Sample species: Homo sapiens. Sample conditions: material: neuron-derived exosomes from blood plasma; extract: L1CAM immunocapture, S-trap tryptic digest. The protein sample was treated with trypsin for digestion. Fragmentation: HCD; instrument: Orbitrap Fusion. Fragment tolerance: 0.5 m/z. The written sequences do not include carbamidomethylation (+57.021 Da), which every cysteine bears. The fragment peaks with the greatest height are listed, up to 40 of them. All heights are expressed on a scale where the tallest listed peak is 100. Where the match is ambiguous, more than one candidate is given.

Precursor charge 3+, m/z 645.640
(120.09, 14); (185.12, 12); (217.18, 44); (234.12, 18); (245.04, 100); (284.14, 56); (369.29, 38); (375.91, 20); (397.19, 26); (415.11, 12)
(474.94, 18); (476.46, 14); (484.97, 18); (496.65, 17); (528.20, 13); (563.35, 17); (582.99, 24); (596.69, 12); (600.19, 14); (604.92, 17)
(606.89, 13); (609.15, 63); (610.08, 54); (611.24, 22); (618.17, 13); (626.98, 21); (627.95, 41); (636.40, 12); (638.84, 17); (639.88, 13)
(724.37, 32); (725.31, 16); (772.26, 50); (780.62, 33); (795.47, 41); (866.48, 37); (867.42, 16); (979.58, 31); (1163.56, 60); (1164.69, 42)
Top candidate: [-17.0265]-QGDGFRALAGLAFCDPEK (90%)
Molecular formula: C85H127N23O27S | Calculated mass: 1933.8992 Da | Backbone bonds with an ion: 5 of 17 | Precursor neutral mass: 1933.898 Da | Residues the ladder does not order: Q1-D3, G4-L8, A9-G10, F13-K18
Matched peaks:
  795.47 y6
  866.48 y7
  979.58 y8
  284.14 b3
  415.11 b8^2+
  245.04 y4^2+ or b5^2+
  724.37 y13^2+ or b14^2+
  120.09 imm F
  867.42 y7 iso1